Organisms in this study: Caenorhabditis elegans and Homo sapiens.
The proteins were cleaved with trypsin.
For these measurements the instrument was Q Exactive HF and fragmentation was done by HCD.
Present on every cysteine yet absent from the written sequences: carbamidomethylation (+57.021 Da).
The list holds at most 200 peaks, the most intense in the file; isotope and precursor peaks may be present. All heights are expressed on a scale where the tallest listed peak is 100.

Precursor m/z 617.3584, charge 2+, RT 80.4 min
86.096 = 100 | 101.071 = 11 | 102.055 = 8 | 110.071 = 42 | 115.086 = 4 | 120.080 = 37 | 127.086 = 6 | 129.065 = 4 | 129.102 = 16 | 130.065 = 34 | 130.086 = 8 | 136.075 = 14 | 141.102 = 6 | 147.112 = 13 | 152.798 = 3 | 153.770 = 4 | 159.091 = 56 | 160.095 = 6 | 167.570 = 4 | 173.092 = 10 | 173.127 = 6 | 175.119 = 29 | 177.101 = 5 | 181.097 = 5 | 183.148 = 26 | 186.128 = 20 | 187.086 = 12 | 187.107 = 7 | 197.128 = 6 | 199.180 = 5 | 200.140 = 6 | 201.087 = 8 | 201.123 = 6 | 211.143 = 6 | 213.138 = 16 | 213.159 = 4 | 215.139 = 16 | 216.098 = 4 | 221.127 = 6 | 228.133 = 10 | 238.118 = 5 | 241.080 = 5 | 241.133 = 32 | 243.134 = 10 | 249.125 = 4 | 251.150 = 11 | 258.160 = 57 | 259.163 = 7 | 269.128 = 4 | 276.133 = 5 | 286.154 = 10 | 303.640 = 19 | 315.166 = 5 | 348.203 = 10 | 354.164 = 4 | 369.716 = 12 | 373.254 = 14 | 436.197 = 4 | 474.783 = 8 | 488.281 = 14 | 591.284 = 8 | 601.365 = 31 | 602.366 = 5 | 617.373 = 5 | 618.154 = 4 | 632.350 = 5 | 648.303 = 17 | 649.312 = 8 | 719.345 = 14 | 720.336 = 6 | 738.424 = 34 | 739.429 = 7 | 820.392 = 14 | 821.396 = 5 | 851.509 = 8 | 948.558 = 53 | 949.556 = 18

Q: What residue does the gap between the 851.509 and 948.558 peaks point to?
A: The gap is 97.049, which matches proline (P), residue mass 97.053.

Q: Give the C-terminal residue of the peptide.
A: Arginine [R].

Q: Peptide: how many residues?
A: The peptide is 10 residues long.

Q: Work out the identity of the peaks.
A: 86.096 imm. L/I | 110.071 imm. H | 159.091 imm. W | 160.095 imm. W iso1 | 175.119 y1 | 183.148 internal PL-CO | 197.128 internal VP | 211.143 internal PL | 251.150 internal LH | 258.160 a2 | 259.163 a2 iso1 | 286.154 b2 | 348.203 internal PLH | 369.716 y6(2+) | 373.254 y3 | 474.783 y8(2+) | 488.281 y4 | 601.365 y5 | 602.366 y5 iso1 | 738.424 y6 | 739.429 y6 iso1 | 851.509 y7 | 948.558 y8 | 949.556 y8 iso1

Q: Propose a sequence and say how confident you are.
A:
#1 WVPLHLDVVR | 99%

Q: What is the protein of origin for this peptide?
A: La-related protein 1B (LARP1B, Q659C4, Homo sapiens), residues 78 to 87.

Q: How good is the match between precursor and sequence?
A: The computed m/z is 617.3588; the error is therefore -0.6 ppm.

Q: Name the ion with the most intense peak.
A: The m/z 86.096 peak is imm. L/I, meaning the immonium ion of leucine or isoleucine.

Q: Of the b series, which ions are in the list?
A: b2.